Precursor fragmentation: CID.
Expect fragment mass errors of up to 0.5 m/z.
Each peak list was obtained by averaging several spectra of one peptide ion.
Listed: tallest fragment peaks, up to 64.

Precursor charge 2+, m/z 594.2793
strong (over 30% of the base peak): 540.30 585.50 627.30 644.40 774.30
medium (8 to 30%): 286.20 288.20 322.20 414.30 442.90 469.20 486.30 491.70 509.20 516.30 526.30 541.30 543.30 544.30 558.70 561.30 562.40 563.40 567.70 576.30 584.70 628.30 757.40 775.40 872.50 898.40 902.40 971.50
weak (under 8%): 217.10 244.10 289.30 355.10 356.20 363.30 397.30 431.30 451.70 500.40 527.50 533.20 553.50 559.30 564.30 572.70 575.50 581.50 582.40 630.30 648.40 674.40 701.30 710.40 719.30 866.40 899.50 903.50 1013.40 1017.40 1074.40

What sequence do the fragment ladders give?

The precursor has m/z 594.2793 and charge 2+, which gives a neutral mass of 1186.544 Da.

y series (read from the C-terminus; start 19.018, water plus a proton):
y2 322.20: +303.18 = a mass that would fit F + R, or M(+15.99) + R
y3 469.20: +147.00 = a mass that would fit F, or M(+15.99)
y4 540.30: +71.10 = A
y5 627.30: +87.00 = S
y6 774.30: +147.00 = F
y7 902.40: +128.10 = K/Q
y8 1017.40: +115.00 = D
y9 1074.40: +57.00 = G
Delta (MH+ - last y): 113.15 = L/I

The b ions, taken from the N-terminus, build up from a proton (1.007):
b? 286.20: +285.19 = a mass that would fit E + R, or V + W
b? 414.30: +128.10 = K/Q
b? 561.30: +147.00 = F
b? 648.40: +87.10 = S
b? 719.30: +70.90 = A
b? 866.40: +147.10 = a mass that would fit F, or M(+15.99)
b? 1013.40: +147.00 = F
Step from the final b ion to the whole peptide (MH+ - H2O): 156.14 = R

These steps get as far as LGD(K/Q)FSA<gap 147.10>FR, leaving the gaps open. Mass does not tell L from I, so L stands for either.

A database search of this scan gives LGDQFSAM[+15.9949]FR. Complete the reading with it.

147.10 Da is M[+15.9949], whose residues add up to 147.035.
Its calculated mass is 1186.544 Da, and the precursor gives 1186.544.

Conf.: confident, 99%
Peak annotations: y5+ at 627.30; y6+ at 774.30; p-H2O++ at 585.50; y4+ at 540.30; b5-NH3+ at 544.30; y6+ iso1 at 775.40; b5+ at 561.30; y3+ at 469.20; y5+ iso1 at 628.30; y2+ at 322.20; y7-H2O++ at 442.90; b5-H2O+ at 543.30; b4+ at 414.30; y6-NH3+ at 757.40; y7+ at 902.40; b3+ at 286.20; y4+ iso1 at 541.30; y8++ at 509.20; y9+ at 1074.40; b6-H2O+ at 630.30; b6+ at 648.40; b8+ at 866.40; y7++ at 451.70; b7+ at 719.30; y8+ at 1017.40; b7-H2O+ at 701.30; b4-NH3+ at 397.30; b9+ at 1013.40; y7+ iso1 at 903.50